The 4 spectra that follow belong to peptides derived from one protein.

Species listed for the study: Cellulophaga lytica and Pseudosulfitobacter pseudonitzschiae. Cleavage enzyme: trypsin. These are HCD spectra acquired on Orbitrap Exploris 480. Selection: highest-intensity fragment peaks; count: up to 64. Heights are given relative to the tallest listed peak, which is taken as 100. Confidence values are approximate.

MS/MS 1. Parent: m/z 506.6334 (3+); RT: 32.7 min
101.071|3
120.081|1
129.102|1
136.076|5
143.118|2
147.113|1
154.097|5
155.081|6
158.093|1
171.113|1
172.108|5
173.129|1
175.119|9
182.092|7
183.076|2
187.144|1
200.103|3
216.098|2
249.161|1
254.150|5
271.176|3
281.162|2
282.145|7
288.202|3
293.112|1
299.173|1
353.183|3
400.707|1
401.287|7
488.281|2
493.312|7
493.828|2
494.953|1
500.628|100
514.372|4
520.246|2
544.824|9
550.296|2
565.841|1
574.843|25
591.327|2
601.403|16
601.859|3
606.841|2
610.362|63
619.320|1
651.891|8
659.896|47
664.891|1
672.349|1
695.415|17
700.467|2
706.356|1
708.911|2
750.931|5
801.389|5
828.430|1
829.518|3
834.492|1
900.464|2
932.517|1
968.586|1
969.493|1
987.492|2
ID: QAVAYREVSLLLR
Estimated confidence: confident, 99%
Runners-up: none
Peak identities: a1 (101.071), Y immonium (136.076), internal AV-CO (143.118), y1-NH3 (158.093), internal AV (171.113), a2 (172.108), y1 (175.119), b2-H2O (182.092), b2-NH3 (183.076), b2 (200.103), a3 (271.176), b3-H2O (281.162), b3-NH3 (282.145), y2 (288.202), b3 (299.173), b4-NH3 (353.183), b7-H2O^2 (400.707), y3 (401.287), y8^2 (493.312), parent-H2O^3 (500.628), y4 (514.372), b10-H2O^2 (550.296), y9-H2O^2 (565.841), y9^2 (574.843), y5 (601.403), b11-H2O^2 (606.841), y10^2 (610.362), y11^2 (659.896), b6-NH3 (672.349), y12^2 (695.415), y6 (700.467), b7-NH3 (801.389), y7 (829.518), b8-NH3 (900.464), y8-NH3 (968.586), b9-NH3 (987.492)

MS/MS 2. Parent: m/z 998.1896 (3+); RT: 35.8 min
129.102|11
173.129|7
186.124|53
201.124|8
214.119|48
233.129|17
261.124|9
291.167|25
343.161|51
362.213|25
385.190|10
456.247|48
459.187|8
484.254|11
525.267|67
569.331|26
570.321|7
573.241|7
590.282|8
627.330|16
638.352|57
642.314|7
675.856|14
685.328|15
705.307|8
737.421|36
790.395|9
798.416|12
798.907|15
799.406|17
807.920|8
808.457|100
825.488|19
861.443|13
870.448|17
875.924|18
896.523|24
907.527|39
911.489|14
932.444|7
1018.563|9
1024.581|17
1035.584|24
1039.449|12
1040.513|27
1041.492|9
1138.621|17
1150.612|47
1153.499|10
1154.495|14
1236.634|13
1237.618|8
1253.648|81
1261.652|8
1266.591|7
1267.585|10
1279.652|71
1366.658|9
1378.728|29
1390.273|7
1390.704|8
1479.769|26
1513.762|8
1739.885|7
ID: NVEILKQAQNDPYTVEDQVAVIYAGSK
Estimated confidence: fairly confident, 90%
Runners-up: none
Peak identities: y1-H2O (129.102), internal TV-CO (173.129), a2 (186.124), internal TV (201.124), b2 (214.119), internal PY-CO (233.129), internal PY (261.124), y3 (291.167), b3 (343.161), b4 (456.247), y5 (525.267), b5 (569.331), internal PYTVE (590.282), b11^2 (627.330), y6 (638.352), b12^2 (675.856), internal PYTVED (705.307), y7 (737.421), b14-H2O^2 (798.907), b14-H2O^2 13C (799.406), y8 (808.457), b7 (825.488), y16-H2O^2 (861.443), y16^2 (870.448), b8 (896.523), y9 (907.527), y10-NH3 (1018.563), b9 (1024.581), y10 (1035.584), b10 (1138.621), y11 (1150.612), b11-NH3 (1236.634), b11 (1253.648), y12-H2O (1261.652), y12 (1279.652), y13 (1378.728), y14 (1479.769), b13 (1513.762), y16 (1739.885)

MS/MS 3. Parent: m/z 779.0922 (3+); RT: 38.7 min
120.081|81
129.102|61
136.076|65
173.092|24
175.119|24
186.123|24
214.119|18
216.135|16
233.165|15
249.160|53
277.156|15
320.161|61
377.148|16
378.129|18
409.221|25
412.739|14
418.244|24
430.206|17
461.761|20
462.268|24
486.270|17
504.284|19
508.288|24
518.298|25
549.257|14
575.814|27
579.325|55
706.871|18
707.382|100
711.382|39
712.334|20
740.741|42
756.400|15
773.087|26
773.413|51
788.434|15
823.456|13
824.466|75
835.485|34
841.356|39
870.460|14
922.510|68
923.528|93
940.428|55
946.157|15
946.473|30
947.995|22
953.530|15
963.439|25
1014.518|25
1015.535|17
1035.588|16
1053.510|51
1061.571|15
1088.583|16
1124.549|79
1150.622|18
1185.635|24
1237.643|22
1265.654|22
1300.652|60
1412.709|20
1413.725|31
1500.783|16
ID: DTGRPALIVFDDLSKQAVAYR
Estimated confidence: fairly confident, 90%
Runners-up: none
Peak identities: F immonium (120.081), Y immonium (136.076), y1 (175.119), internal SK (216.135), internal FDD (378.129), y3 (409.221), b8^2 (412.739), y7^2 (418.244), b4 (430.206), y8^2 (461.761), b9^2 (462.268), y4 (508.288), y9^2 (518.298), y10^2 (575.814), y5 (579.325), y12^2 (706.871), y6 (707.382), b7 (711.382), y20^3 (740.741), y13^2 (756.400), parent-H2O^3 (773.087), parent-NH3^3 (773.413), b8 (824.466), y7 (835.485), b16-NH3^2 (870.460), y8 (922.510), b9 (923.528), y17^2 (953.530), y9 (1035.588), y10 (1150.622), b11 (1185.635), y11 (1265.654), b12 (1300.652), y12 (1412.709), b13 (1413.725), b14 (1500.783)

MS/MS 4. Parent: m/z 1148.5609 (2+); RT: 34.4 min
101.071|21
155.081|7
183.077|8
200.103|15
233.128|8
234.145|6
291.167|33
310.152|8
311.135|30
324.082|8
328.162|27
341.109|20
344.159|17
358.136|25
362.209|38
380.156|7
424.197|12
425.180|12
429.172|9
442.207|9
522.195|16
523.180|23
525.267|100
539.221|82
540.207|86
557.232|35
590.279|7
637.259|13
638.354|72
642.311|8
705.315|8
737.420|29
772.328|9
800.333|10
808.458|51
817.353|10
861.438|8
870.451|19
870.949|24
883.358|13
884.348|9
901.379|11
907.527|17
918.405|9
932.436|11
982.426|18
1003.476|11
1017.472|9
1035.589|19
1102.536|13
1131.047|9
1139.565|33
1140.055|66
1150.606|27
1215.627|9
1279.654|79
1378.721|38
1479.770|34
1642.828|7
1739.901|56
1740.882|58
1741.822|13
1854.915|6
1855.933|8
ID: QAQNDPYTVEDQVAVIYAGSK
Estimated confidence: confident, 99%
Runners-up: none
Peak identities: a1 (101.071), b2-NH3 (183.077), b2 (200.103), y2 (234.145), y3 (291.167), b3-H2O (310.152), b3-NH3 (311.135), b3 (328.162), internal QND (358.136), y4 (362.209), b4-H2O (424.197), b4-NH3 (425.180), internal AQND (429.172), b4 (442.207), y5 (525.267), b5-H2O (539.221), b5-NH3 (540.207), b5 (557.232), internal PYTVE (590.279), b6-NH3 (637.259), y6 (638.354), internal PYTVED (705.315), y7 (737.420), b7-NH3 (800.333), y8 (808.458), b7 (817.353), y16-H2O^2 (861.438), y16^2 (870.451), y16^2 13C (870.949), b8-NH3 (901.379), y9 (907.527), b8 (918.405), b9 (1017.472), y10 (1035.589), parent-H2O^2 (1139.565), parent-NH3^2 (1140.055), y11 (1150.606), y12 (1279.654), y13 (1378.721), y14 (1479.770), y15 (1642.828), y16 (1739.901), y17 (1854.915), y17 13C (1855.933)

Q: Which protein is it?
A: ATP synthase subunit alpha (atpA, F0RHV5, Cellulophaga lytica).

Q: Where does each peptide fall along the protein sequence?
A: DTGRPALIVFDDLSKQAVAYR (258-278), QAVAYREVSLLLR (273-285), NVEILKQAQNDPYTVEDQVAVIYAGSK (441-467), QAQNDPYTVEDQVAVIYAGSK (447-467).

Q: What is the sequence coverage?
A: Covered residues: 55/526 (10%).